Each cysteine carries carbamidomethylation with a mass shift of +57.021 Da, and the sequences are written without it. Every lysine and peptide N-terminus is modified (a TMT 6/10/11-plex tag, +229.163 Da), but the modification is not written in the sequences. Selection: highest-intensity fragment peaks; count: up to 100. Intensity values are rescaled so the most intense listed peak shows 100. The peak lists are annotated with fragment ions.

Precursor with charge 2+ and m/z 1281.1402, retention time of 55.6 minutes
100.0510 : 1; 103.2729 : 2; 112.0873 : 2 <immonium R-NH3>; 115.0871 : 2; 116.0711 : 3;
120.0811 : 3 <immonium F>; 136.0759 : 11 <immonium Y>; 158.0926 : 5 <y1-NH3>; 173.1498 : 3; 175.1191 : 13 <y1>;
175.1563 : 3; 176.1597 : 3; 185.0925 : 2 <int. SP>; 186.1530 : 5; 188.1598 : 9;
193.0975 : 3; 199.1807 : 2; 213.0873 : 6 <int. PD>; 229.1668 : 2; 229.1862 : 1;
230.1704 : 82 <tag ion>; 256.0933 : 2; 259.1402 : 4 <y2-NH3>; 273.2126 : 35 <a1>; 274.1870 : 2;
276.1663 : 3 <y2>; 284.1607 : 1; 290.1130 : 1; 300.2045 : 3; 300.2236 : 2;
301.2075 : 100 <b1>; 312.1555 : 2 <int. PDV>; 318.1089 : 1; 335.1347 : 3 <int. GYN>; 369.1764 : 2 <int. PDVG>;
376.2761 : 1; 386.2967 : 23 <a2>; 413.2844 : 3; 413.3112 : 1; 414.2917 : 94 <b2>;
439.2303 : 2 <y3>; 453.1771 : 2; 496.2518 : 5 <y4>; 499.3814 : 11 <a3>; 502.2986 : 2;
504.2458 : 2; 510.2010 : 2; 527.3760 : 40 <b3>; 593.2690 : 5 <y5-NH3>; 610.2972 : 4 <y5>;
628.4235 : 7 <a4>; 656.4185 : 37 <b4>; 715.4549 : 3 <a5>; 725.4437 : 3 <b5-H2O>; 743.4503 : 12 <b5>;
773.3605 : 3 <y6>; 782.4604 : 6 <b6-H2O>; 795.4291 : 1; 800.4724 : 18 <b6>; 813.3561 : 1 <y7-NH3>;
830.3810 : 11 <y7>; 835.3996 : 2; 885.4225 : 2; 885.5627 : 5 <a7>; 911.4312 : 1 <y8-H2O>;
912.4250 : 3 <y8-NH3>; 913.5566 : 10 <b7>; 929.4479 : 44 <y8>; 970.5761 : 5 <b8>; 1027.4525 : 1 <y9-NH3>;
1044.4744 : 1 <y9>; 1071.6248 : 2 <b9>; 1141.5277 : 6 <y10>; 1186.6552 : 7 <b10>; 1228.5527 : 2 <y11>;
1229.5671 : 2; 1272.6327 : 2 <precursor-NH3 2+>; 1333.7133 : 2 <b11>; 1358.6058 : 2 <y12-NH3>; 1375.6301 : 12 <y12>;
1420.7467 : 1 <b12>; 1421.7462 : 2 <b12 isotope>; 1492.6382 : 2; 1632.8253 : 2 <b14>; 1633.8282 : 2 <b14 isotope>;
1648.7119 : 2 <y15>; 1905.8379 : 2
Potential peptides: {"ALIESGLGTDFSPDVGYNGYTR": "very high, 99%"}
Formula: C111[13C]4H174N27[15N]O38; Monoisotopic mass: 2560.2648 Da; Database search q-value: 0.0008; Protein match: Presequence protease, mitochondrial (Pitrm1, Q8K411); Position in protein: 364-385; Residues the ladder does not order: none

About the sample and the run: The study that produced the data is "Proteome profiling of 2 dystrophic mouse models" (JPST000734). The analysed material came from Mus musculus. Conditions of this sample: strain: C57BL/6 background; material: tibialis anterior muscle; health: mixed: healthy and Duchenne muscular dystrophy models; multiplexed genotypes: wild type, mdx, mdx52 (3 mice each); fraction: IEF fraction 14. Proteolysis: trypsin. Peptides were fragmented with HCD and the spectra were recorded on Q Exactive.